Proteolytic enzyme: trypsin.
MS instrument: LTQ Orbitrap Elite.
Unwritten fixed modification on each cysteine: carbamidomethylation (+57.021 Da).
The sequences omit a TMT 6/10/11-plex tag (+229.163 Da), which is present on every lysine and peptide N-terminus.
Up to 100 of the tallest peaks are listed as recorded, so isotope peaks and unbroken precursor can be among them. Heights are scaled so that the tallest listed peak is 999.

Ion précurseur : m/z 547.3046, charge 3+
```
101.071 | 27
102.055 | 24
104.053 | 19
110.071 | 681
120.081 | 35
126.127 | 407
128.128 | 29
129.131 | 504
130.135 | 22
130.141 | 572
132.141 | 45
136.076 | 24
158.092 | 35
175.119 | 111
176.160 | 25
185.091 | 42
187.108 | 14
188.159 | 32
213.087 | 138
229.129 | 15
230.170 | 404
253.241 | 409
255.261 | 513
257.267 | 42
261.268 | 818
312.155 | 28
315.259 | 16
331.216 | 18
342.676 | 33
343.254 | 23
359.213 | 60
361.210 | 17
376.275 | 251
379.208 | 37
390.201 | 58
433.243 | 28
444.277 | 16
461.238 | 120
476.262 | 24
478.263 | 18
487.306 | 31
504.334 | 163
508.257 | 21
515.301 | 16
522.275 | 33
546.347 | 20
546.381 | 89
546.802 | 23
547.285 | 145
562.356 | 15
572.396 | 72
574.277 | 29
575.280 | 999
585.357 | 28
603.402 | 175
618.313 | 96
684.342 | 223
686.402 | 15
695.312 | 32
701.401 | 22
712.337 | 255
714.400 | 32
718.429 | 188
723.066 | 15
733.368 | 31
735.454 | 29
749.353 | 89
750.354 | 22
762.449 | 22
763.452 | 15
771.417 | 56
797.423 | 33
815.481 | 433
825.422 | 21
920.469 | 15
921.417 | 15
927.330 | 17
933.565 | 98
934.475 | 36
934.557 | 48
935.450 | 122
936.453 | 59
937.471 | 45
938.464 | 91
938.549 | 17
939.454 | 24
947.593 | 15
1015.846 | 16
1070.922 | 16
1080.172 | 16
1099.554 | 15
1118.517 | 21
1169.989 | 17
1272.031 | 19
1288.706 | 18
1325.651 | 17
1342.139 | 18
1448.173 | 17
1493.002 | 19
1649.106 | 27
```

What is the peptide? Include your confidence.
CANHLPDVQK (prob. 99%)

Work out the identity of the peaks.
b3+	575.280
H immonium	110.071
reporter	130.141
reporter	129.131
y5+	815.481
reporter	126.127
tag ion	230.170
b4+	712.337
y1+	376.275
a4+	684.342
y4+	718.429
y3+	603.402
y2+	504.334
int. PD	213.087
b2+	461.238
b1+	390.201
int. PD-CO	185.091
a5+	797.423
b4-NH3+	695.312
y2-NH3+	487.306
reporter	128.128
int. PDV	312.155
a2+	433.243
Q immonium	101.071
y4-NH3+	701.401
reporter	130.135
b5+	825.422

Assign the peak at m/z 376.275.
The ion y1+ accounts for m/z 376.275: the last residue (K), charge 1+.